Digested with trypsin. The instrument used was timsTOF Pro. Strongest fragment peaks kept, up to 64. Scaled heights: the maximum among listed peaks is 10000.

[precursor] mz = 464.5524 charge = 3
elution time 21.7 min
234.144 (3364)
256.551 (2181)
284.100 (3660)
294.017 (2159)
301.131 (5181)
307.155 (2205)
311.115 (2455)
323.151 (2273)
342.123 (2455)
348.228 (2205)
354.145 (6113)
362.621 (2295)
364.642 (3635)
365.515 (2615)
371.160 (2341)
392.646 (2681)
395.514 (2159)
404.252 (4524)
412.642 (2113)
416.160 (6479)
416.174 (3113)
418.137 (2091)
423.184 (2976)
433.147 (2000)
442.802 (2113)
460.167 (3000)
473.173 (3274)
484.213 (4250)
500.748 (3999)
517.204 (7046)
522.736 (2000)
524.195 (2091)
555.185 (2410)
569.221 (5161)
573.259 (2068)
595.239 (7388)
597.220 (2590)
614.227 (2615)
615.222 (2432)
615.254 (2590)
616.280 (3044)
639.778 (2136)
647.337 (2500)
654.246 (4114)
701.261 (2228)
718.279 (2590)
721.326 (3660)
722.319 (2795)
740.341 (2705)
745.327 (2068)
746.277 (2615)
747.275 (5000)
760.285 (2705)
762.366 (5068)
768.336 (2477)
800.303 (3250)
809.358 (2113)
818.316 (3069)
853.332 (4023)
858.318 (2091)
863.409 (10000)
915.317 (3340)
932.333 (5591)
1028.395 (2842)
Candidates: {"LDYHTDNEGLSK": "99%"}
Modifications: none
Elemental formula: C59H90N16O23
Theoretical neutral mass: 1390.6365 Da
Error: -0.8 ppm
Protein: Vitamin K-dependent protein C (c1r, A0A8C9YN25)
Measured neutral mass: 1390.635 Da
Peak annotations:
  234.14 y_2
  404.25 y_4
  500.75 y_9²⁺
  573.26 y_10-H2O²⁺
  639.78 y_11²⁺
  647.34 y_6
  745.33 b_6
  762.37 y_7
  863.41 y_8
  1028.40 b_9-NH3